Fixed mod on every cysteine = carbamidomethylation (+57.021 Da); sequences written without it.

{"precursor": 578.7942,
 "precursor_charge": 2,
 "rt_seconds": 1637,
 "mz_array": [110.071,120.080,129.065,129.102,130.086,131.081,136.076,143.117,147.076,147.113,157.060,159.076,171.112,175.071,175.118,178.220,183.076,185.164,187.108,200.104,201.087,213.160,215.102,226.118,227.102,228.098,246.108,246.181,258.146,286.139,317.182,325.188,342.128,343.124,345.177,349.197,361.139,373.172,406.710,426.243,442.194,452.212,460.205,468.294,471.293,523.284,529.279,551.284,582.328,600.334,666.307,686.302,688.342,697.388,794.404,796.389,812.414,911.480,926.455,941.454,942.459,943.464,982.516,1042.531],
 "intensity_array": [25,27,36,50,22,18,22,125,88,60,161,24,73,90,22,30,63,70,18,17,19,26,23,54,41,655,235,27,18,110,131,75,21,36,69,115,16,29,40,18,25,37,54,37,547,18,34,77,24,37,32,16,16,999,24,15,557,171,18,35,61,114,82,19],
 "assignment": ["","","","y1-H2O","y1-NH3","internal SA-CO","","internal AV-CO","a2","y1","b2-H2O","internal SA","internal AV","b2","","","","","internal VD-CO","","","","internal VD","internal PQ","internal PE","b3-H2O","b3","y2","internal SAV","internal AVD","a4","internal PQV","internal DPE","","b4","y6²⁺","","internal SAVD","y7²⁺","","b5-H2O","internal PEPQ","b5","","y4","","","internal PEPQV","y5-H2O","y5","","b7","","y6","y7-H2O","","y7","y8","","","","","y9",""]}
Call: SSAVDPEPQVK - almost certain, 99%
Precursor mass error: -2.9 ppm | Intensity explained: 86% | Backbone bonds with an ion: 8 of 10 | Measured neutral mass: 1155.574 Da | Residues the ladder does not order: P8-Q9

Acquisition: Sample species: Homo sapiens. Sample details: material: retinal pigment epithelium, organelle-enriched fraction; clinical group: no AMD (Minnesota Grading System stage 1). Digest: trypsin. The instrument in this experiment was Orbitrap Fusion Lumos.